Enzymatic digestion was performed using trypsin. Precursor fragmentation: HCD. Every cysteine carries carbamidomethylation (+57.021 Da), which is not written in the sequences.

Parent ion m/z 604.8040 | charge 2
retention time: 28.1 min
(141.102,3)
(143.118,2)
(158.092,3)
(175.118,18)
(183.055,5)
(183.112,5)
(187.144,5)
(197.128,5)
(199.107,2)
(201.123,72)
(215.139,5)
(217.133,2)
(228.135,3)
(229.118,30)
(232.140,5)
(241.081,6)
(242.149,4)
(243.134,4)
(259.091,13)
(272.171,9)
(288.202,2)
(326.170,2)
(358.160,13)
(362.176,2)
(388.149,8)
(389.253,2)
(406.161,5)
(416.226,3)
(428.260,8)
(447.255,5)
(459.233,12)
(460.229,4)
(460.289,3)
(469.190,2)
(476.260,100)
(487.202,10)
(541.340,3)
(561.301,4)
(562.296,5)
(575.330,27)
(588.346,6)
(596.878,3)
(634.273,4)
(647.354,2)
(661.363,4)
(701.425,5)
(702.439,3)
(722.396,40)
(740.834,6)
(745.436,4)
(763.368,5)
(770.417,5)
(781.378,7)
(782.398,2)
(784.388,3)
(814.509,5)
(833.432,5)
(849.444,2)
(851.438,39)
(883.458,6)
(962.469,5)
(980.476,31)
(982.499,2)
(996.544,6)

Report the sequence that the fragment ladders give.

For the precursor at m/z 604.8040 in charge state 2+, the neutral mass is 1207.593 Da.

y series, C-terminal end first, starting from the mass of water plus a proton (19.018):
y1 175.118: +156.100 = R
y2 232.140: +57.022 = G
y4 476.260: +244.120 = a gap (could be F + P, or L/I + M, in either order)
y5 575.330: +99.070 = V
y6 722.396: +147.066 = F
y7 851.438: +129.042 = E
y8 980.476: +129.038 = a gap consistent with E
From: last y ion; to: whole peptide (MH+); difference: 228.12 = a gap (could be D + L/I, or E + V, in either order)

b ladder from the N-terminus, baseline proton = 1.007:
b2 229.118: +228.111 = a gap (could be D + L/I, or E + V, or M + P, in either order)
b3 358.160: +129.042 = a gap consistent with E
b4 487.202: +129.042 = E
b5 634.273: +147.071 = F

Together the steps give <gap 228.111><gap 129.042>EFV<gap 244.120>GR, with each open stretch written as its mass.

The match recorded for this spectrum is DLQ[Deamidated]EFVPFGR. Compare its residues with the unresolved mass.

228.111 Da is DL, whose residues add up to 228.111.
129.042 Da is Q[Deamidated], whose residues add up to 129.043.
244.120 Da is PF, whose residues add up to 244.121.
Total: 1207.587 Da calculated, 1207.593 Da from the precursor.

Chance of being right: 90%
Peak assignments: {"y(1)-NH3": 158.09, "y(1)": 175.12, "int VP": 197.13, "a(2)": 201.12, "int LQ[Deamidated]-CO": 215.14, "b(2)": 229.12, "y(2)": 232.14, "int Q[Deamidated]E-H2O": 241.08, "int LQ[Deamidated]": 243.13, "int Q[Deamidated]E": 259.09, "b(3)": 358.16, "int Q[Deamidated]EF-H2O": 388.15, "int Q[Deamidated]EF": 406.16, "y(4)-NH3": 459.23, "b(4)-H2O": 469.19, "y(4)": 476.26, "b(4)": 487.20, "y(5)": 575.33, "b(5)": 634.27, "y(6)": 722.40, "y(7)-H2O": 833.43, "y(7)": 851.44, "y(8)-H2O": 962.47, "y(8)": 980.48}